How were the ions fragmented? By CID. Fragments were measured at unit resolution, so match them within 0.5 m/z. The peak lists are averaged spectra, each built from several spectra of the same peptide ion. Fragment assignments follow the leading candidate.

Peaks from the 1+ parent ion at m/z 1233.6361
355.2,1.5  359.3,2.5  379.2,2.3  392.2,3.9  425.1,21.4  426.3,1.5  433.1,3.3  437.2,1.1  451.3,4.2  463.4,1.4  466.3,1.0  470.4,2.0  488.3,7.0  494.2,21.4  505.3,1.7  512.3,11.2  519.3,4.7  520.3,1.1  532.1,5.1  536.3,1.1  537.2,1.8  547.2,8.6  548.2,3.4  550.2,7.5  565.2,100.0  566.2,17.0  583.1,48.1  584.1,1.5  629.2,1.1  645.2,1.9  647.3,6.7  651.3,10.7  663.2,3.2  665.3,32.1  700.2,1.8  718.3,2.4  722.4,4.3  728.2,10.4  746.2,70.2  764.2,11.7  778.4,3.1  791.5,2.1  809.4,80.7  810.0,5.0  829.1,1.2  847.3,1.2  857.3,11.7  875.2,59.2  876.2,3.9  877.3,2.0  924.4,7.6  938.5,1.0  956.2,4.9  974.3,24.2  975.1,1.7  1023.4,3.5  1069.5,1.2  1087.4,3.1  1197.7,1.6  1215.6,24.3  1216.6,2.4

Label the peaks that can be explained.
y5 at 651.3, y7 at 809.4, y8 at 924.4, b4 at 425.1, b5 at 512.3, b6 at 583.1, b7 at 746.2, b8 at 875.2, b9 at 974.3, b5-H2O at 494.2, b6-H2O at 565.2, b7-H2O at 728.2, b8-H2O at 857.3, prec-H2O at 1215.6, b4 iso1 at 426.3, b6-H2O iso1 at 566.2, b6 iso1 at 584.1, b8 iso1 at 876.2

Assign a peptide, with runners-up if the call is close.
Q(-17.03)VVDSAYEVIK (0.99)

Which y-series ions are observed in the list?
y5, y7 and y8.

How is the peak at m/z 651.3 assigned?
That's y5 at m/z 651.3, in other words the last 5 residues (YEVIK), charge 1+.

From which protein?
L-lactate dehydrogenase A chain (Ldha, P04642), residues 233 to 243.

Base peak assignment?
m/z 565.2 = b6-H2O; the first 6 residues (QVVDSA), charge 1+ after loss of water.